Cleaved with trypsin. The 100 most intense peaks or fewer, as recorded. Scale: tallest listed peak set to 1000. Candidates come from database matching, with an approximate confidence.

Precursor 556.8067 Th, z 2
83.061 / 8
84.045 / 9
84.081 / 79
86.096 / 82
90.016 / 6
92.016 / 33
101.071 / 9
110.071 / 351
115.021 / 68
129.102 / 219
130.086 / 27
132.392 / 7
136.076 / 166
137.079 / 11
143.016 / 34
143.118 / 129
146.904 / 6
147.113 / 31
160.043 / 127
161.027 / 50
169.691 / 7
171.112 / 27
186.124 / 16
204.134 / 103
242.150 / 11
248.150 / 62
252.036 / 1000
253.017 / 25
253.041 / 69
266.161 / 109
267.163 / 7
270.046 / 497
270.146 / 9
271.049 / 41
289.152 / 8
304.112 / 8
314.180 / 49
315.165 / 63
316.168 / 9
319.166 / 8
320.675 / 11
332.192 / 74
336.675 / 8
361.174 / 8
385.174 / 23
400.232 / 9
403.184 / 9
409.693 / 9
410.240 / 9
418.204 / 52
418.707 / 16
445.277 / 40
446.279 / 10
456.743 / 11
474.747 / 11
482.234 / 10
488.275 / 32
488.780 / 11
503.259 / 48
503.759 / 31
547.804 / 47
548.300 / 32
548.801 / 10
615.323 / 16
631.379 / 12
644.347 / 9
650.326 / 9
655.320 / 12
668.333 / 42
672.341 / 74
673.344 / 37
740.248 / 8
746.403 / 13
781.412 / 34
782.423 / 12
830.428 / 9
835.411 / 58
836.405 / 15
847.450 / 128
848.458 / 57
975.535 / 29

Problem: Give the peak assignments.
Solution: immonium Q-NH3 (84.045); immonium K-NH3 (84.081); immonium L/I (86.096); immonium Q (101.071); immonium H (110.071); y1-H2O (129.102); y1-NH3 (130.086); y1 (147.113); y2-H2O (186.124); y2 (204.134); b2-H2O (248.150); b2 (266.161); b2+i (267.163); internal TDS (304.112); y3-H2O (314.180); y3-NH3 (315.165); y3-NH3+i (316.168); y3 (332.192); internal TDSV (403.184); y4 (445.277); y4+i (446.279); b9-H2O²⁺ (474.747); b4 (482.234); y9²⁺ (488.275); y9²⁺+i (488.780); parent-H2O²⁺ (547.804); y6 (631.379); b6-H2O (650.326); b6 (668.333); y7 (746.403); b7 (781.412); y8-NH3 (830.428); y8 (847.450); y8+i (848.458); y9 (975.535)

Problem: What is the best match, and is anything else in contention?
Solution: HKTDSVIQGK
Certainty: 0.99

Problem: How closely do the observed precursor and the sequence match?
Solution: The theoretical value, m/z 556.8066, yields a relative error of +0.2 ppm.